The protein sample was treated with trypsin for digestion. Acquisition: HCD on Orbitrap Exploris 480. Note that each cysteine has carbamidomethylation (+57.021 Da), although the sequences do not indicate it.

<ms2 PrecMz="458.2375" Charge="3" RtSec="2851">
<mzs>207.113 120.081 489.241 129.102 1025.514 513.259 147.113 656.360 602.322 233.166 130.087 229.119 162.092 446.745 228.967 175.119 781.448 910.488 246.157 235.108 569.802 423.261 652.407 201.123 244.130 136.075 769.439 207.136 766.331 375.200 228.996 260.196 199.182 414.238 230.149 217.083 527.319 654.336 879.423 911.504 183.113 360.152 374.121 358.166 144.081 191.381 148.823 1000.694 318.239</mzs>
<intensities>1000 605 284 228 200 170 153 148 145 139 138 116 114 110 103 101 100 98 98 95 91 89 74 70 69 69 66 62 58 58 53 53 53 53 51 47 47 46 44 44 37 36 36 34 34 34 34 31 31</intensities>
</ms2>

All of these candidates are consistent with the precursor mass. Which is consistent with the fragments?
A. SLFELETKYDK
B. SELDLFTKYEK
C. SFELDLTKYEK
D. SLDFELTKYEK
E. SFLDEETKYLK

Candidate E, SFLDEETKYLK. Series b and y, matched ions: 5 for A, 2 for B, 4 for C, 4 for D and 10 for E.

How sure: 99%
Annotation: [(207.113, "a2"), (120.081, "imm. F"), (129.102, "y1-H2O"), (1025.514, "y8"), (513.259, "y8²⁺"), (147.113, "y1"), (130.087, "y1-NH3"), (229.119, "internal LD"), (446.745, "y7-H2O²⁺"), (781.448, "y6"), (910.488, "y7"), (235.108, "b2"), (569.802, "y9²⁺"), (423.261, "y3"), (652.407, "y5"), (201.123, "internal LD-CO"), (136.075, "imm. Y"), (260.196, "y2"), (230.149, "internal TK"), (374.121, "internal DEE")]